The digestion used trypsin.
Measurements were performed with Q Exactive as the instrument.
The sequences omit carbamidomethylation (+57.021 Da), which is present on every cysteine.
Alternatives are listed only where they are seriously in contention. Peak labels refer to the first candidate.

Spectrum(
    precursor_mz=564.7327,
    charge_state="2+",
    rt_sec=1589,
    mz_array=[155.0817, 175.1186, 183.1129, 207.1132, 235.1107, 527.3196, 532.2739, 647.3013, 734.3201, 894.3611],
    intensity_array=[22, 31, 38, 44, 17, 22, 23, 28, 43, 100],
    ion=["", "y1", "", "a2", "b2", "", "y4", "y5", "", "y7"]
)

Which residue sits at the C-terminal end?
Arginine [R].

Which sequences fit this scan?
YACSDVEER (99%)

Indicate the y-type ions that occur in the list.
y1, y4, y5 and y7.

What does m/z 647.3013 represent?
m/z 647.3013, ion y5, the last 5 residues (DVEER), charge 1+.

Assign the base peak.
Assignment for m/z 894.3611: y7, i.e. the last 7 residues (CSDVEER), charge 1+.

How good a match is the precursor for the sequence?
The calculated m/z equals 564.7349; accordingly, the error equals -4.0 ppm.